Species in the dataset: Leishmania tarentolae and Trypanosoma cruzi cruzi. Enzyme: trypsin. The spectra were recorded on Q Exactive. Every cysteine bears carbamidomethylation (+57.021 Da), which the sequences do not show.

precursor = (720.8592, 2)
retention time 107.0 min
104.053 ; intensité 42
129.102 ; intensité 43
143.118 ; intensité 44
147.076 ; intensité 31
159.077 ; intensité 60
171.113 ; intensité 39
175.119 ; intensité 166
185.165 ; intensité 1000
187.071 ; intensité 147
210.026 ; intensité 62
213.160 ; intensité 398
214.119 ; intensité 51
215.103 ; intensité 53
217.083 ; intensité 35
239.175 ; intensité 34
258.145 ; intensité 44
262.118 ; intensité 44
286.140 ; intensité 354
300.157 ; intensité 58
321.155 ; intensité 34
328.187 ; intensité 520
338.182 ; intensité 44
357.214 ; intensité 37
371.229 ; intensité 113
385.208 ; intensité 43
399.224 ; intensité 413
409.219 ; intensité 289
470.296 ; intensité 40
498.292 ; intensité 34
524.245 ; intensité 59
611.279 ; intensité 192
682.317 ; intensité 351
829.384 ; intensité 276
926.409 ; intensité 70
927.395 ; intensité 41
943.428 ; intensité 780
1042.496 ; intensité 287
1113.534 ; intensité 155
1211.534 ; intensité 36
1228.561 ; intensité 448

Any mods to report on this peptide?
No, none to report.

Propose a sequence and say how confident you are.
LVDAVNFASDAYR
Match confidence: confident, 99%

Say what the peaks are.
y(1)+ +R: 175.119
y(2)+ +Y: 338.182
y(3)+ +A: 409.219
y(4)+ +D: 524.245
y(5)+ +S: 611.279
y(6)+ +A: 682.317
y(7)+ +F: 829.384
y(8)+ +N: 943.428
y(9)+ +V: 1042.496
y(10)+ +A: 1113.534
y(11)+ +D: 1228.561
b(2)+ +LV: 213.160
b(3)+ +D: 328.187
b(4)+ +A: 399.224
b(5)+ +V: 498.292
y(2)-NH3+: 321.155
y(8)-NH3+: 926.409
y(11)-NH3+: 1211.534
a(2)+: 185.165
a(4)+: 371.229
a(5)+: 470.296
internal AV-CO: 143.118
internal AS: 159.077
internal AV: 171.113
internal DA: 187.071
internal VN: 214.119
internal VD: 215.103
internal NF: 262.118
internal VDA: 286.140
internal VDAV: 385.208

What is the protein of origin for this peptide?
Uncharacterized protein (LtaPh_2719700, A0A640KKQ5, Leishmania tarentolae), residues 453 to 465.

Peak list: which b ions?
b2, b3, b4 and b5.

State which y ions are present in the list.
y1, y2, y3, y4, y5, y6, y7, y8, y9, y10 and y11.